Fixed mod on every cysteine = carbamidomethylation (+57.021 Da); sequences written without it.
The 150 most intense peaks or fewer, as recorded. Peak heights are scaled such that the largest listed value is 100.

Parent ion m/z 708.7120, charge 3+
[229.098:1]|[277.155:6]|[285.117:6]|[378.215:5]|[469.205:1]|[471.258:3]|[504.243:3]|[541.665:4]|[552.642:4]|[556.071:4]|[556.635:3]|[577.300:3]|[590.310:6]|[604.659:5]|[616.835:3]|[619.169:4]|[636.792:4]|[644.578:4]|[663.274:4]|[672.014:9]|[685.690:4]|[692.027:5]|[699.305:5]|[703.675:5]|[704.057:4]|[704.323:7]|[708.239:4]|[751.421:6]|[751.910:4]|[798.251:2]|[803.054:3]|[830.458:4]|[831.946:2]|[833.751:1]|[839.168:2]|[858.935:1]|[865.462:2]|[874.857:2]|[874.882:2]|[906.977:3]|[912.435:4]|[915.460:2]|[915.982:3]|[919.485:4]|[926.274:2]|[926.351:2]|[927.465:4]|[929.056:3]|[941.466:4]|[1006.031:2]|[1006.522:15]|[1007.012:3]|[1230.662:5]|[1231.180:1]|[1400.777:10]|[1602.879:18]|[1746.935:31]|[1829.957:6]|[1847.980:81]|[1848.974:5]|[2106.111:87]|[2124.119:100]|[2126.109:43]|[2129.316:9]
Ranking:
- IYTSGTTGLPK[hydroxyisobutyryl]AATINHHR (confidence 90%)
Chemical formula: C93H150N28O29
Mass error: +0.9 ppm
Share of listed intensity explained: 49%
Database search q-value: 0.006
Measured neutral mass: 2123.114 Da
Termini: one end was not made by the enzyme
Fragment matches: 919.485: y8; 1230.662: y10; 1400.777: y12; 751.421: y13(2+); 1602.879: y14; 830.458: y15(2+); 1746.935: y16; 1847.980: y17; 1006.031: y18(2+); 277.155: b2; 906.977: b17(2+); 865.462: y16-NH3(2+); 1829.957: y17-H2O; 915.982: y17-NH3(2+); 504.243: b5-H2O; 2124.119: precursor; 1848.974: y17 M+1

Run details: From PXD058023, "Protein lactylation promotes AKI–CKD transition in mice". The sample was obtained from Mus musculus. The digestion used trypsin. These spectra were measured on timsTOF Pro. Charge deconvolution was applied to those fragments whose charge was readable.